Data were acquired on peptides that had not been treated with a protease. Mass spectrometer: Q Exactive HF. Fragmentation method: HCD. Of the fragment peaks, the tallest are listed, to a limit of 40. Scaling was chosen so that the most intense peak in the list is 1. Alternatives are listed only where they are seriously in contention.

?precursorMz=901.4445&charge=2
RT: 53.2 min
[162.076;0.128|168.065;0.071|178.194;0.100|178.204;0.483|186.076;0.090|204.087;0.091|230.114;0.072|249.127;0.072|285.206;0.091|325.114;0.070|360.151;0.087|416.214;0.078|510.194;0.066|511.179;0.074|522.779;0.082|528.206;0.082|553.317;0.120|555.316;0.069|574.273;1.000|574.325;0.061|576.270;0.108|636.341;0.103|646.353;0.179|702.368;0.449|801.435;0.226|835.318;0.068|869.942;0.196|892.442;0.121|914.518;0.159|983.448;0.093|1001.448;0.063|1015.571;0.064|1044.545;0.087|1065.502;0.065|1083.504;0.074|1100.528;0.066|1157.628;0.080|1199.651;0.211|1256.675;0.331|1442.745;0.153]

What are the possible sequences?
SNGTGEGPSTIVKPPMVM (confident)

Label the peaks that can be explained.
249.13,y2 +VM
574.27,y5 +PPM
702.37,y6 +K
801.44,y7 +V
914.52,y8 +I
1015.57,y9 +T
1199.65,y11 +PS
1256.68,y12 +G
1442.75,y14 +GE
360.15,b4
1001.45,b11
1100.53,b12 +V
528.21,b6-H2O
983.45,b11-H2O
1083.50,b12-NH3
892.44,precursor-H2O 2+

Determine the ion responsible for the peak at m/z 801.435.
m/z 801.435 = y7; the last 7 residues (VKPPMVM), charge 1+.

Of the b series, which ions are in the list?
b4, b11 and b12.